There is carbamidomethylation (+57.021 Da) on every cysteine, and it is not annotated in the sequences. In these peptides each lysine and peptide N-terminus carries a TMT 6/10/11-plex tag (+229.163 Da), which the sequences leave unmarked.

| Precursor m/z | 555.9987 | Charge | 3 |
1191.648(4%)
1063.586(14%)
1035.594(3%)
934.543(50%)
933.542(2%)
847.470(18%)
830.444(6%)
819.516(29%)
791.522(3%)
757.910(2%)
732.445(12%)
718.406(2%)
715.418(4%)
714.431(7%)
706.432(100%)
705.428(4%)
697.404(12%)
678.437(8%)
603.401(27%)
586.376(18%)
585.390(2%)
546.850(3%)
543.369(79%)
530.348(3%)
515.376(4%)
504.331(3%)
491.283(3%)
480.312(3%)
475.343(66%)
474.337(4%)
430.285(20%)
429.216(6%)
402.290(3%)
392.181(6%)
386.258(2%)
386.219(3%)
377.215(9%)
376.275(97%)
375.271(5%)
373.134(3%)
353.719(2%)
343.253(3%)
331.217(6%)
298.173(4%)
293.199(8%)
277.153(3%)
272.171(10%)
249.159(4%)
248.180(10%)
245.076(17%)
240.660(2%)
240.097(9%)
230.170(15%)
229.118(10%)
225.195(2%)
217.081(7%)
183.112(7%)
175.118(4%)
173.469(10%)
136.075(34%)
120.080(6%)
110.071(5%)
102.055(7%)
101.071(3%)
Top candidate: TVLYLDEQVK
ID confidence: 0.99
Explained intensity: 82%
Cleavages seen: 9 of 9
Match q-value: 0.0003
From protein: Choline kinase-like protein (CTHT_0014200, G0S1N1)
Residues: 442-451
Taxon: Chaetomium thermophilum
Ion assignments: 101.071 imm Q, 102.055 imm E, 136.075 imm Y, 217.081 int(DE-CO), 229.118 int(LD), 230.170 cleaved tag, 245.076 int(DE), 249.159 int(LY-CO), 277.153 int(LY), 331.217 b1, 373.134 int(DEQ), 376.275 y1, 392.181 int(YLD), 402.290 a2, 430.285 b2, 475.343 y2, 515.376 a3, 543.369 b3, 585.390 y3-H2O, 586.376 y3-NH3, 603.401 y3, 678.437 a4, 706.432 b4, 714.431 y4-H2O, 715.418 y4-NH3, 732.445 y4, 791.522 a5, 819.516 b5, 830.444 y5-NH3, 847.470 y5, 934.543 b6, 1035.594 a7, 1063.586 b7, 1191.648 b8

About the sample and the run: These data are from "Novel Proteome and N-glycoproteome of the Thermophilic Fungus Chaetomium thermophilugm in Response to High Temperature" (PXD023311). Derived from Thermochaetoides thermophila. Experimental condition: strain: CGMCC 3.17990; material: mycelium; medium: CCM medium; time: 3 days growth; temperature: 30, 50 and 55 °C mixed in one TMT set; fraction: 1. Digestion of the proteins employed trypsin. Spectra were recorded on Q Exactive Plus using HCD fragmentation.